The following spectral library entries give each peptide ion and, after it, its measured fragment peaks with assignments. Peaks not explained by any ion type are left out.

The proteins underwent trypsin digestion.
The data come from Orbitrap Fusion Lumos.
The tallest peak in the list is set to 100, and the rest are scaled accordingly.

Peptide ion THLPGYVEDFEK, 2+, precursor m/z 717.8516
(129.102 32) y1-H2O
(130.086 11) y1-NH3
(136.076 27) immonium Y
(147.113 18) y1
(239.114 100) b2
(268.167 7) LPG internal
(318.144 10) PGY internal
(334.186 7) b3-H2O
(352.198 61) b3
(423.225 9) y3
(546.255 13) PGYVE internal
(667.298 11) y5
(929.427 6) y7
(986.448 12) y8
(1083.500 84) y9
(1196.585 15) y10
Reliability: 99%

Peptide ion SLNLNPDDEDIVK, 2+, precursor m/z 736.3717
(129.103 7) y1-H2O
(147.113 9) y1
(173.129 37) a2
(183.113 5) b2-H2O
(200.140 15) LN-CO internal
(201.124 27) b2
(228.135 20) LN internal
(246.182 5) y2
(315.168 35) b3
(328.115 4) PDD internal
(342.179 5) NLN internal
(400.256 4) a4
(428.253 7) b4
(457.158 8) PDDE internal
(465.726 6) y8++
(474.295 7) y4
(572.186 34) PDDED internal
(603.336 7) y5
(685.270 18) PDDEDI internal
(718.362 10) y6
(833.389 6) y7
(912.425 5) y8-H2O
(930.443 100) y8
(1027.458 5) y9-NH3
(1044.487 33) y9
(1157.568 14) y10
(1271.613 9) y11
Reliability: 99%

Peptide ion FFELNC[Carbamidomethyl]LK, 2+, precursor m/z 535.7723
(102.055 5) immonium E
(120.081 100) immonium F
(129.102 15) y1-H2O
(130.086 6) y1-NH3
(147.113 10) y1
(260.197 4) y2
(267.150 47) a2
(275.082 4) NC[Carbamidomethyl] internal
(277.119 6) FE internal
(295.145 8) b2
(388.166 6) LNC[Carbamidomethyl] internal
(420.228 8) y3
(424.186 3) b3
(647.354 21) y5
(776.398 48) y6
(923.466 18) y7
Reliability: 99%

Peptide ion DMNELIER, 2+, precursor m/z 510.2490
(102.055 13) immonium E
(104.053 10) immonium M
(158.093 14) y1-NH3
(175.120 31) y1
(219.081 66) a2
(247.076 14) b2
(304.164 15) y2
(417.247 38) y3
(530.331 46) y4
(659.374 32) y5
(756.393 27) y6-NH3
(773.417 100) y6
Reliability: 99%

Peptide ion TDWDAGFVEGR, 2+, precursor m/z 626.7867
(120.081 22) immonium F
(129.066 12) AG internal
(159.092 87) immonium W
(175.119 19) y1
(189.087 16) a2
(199.072 7) b2-H2O
(217.082 24) b2
(232.141 25) y2
(274.120 10) DW-CO internal
(302.114 17) DW internal
(361.184 11) y3
(460.251 21) y4
(510.237 10) y9-NH3++
(518.184 7) b4
(607.322 15) y5
(664.343 77) y6
(735.380 97) y7
(850.406 100) y8
(1036.486 41) y9
Reliability: 99%

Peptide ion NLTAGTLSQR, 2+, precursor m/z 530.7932
(112.087 4) immonium R-NH3
(145.097 4) TA-CO internal
(158.092 4) y1-NH3
(173.092 4) TA internal
(175.119 13) y1
(197.130 4) LT-H2O internal
(200.140 66) a2
(211.109 4) b2-NH3
(215.140 5) LT internal
(228.135 27) b2
(311.172 10) b3-H2O
(329.181 6) b3
(390.211 10) y3
(408.224 6) y8-H2O++
(417.227 4) y8++
(503.296 7) y4
(604.344 7) y5
(643.356 4) y6-H2O
(661.365 46) y6
(714.389 6) y7-H2O
(732.403 55) y7
(815.443 7) y8-H2O
(833.450 100) y8
Reliability: 99%